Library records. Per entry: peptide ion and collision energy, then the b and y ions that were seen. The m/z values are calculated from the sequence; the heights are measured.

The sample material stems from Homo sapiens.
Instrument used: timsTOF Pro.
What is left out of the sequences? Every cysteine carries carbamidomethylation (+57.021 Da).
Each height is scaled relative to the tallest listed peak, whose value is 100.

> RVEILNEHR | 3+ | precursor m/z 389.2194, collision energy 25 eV
221.114 : 16 (y3++)
256.177 : 27 (b2)
312.178 : 15 (y2)
385.219 : 100 (b3)
441.220 : 16 (y3)
498.303 : 83 (b4)
555.263 : 98 (y4)
611.388 : 62 (b5)
668.347 : 20 (y5)
725.430 : 12 (b6)
781.432 : 15 (y6)

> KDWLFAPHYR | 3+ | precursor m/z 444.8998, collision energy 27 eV
238.124 : 35 (y3++)
244.129 : 31 (b2)
286.651 : 69 (y4++)
322.169 : 36 (y5++)
338.182 : 34 (y2)
395.703 : 70 (y6++)
430.208 : 27 (b3)
452.245 : 35 (y7++)
475.241 : 47 (y3)
498.259 : 14 (b8++)
543.293 : 23 (b4)
572.294 : 100 (y4)
643.331 : 46 (y5)
690.361 : 28 (b5)
761.398 : 39 (b6)
790.399 : 45 (y6)
858.451 : 24 (b7)
903.484 : 24 (y7)

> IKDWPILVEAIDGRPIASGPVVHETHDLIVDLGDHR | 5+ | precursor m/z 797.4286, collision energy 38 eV
299.159 : 53 (y5++)
312.178 : 39 (y2)
357.213 : 86 (b3)
406.206 : 51 (y7++)
433.760 : 97 (b7++)
484.226 : 100 (y4)
519.291 : 24 (y9++)
543.293 : 19 (b4)
547.816 : 36 (b9++)
583.334 : 38 (b10++)
597.310 : 47 (y5)
640.345 : 52 (b5)
645.333 : 54 (y11++)
697.390 : 60 (b12++)
712.337 : 64 (y6)
725.901 : 11 (b13++)
753.429 : 51 (b6)
760.379 : 66 (y13++)
811.406 : 93 (y7)
828.908 : 30 (y14++)
852.478 : 20 (b15++)
866.513 : 12 (b7)
878.442 : 10 (y15++)
924.490 : 10 (y8)
927.977 : 28 (y16++)
1016.565 : 11 (b19++)
1037.574 : 22 (y9)
1048.530 : 21 (y19++)
1084.048 : 50 (y20++)
1165.662 : 41 (b10)
1347.734 : 22 (b25++)
1473.777 : 10 (b27++)

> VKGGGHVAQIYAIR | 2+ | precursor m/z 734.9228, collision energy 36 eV
359.240 : 34 (y3)
399.235 : 46 (b5)
522.303 : 32 (y4)
536.294 : 52 (b6)
635.362 : 49 (b7)
635.388 : 21 (y5)
706.399 : 26 (b8)
763.446 : 79 (y6)
834.458 : 10 (b9)
834.483 : 100 (y7)
933.552 : 43 (y8)
947.542 : 19 (b10)
1070.611 : 40 (y9)
1110.605 : 10 (b11)
1241.675 : 42 (y12)
1294.727 : 19 (b13)